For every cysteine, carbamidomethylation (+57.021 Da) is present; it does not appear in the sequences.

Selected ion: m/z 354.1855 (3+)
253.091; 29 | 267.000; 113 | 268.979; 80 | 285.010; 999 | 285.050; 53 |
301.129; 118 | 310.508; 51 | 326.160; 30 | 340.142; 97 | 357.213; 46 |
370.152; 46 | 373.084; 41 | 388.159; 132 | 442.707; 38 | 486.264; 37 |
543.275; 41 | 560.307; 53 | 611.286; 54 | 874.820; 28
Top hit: HYSLGQEVK
Conf.: good, 90%
Chemical formula: C47H73N13O15
Calculated mass: 1059.5349 Da
Backbone bonds with an ion: 3 of 8
Neutral mass: 1059.535 Da
Identified fragments:
b2: 301.13
y3-H2O: 357.21
b3-H2O: 370.15
b3: 388.16
y4-NH3: 486.26
y5-NH3: 543.28
y5: 560.31

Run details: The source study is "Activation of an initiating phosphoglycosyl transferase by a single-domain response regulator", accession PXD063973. Taxonomy: Myxococcus xanthus DK 1622. The sample: strain: DK1622 background; material: cells. Proteolysis was carried out with trypsin. Fragmentation: HCD; instrument: Orbitrap Exploris 480.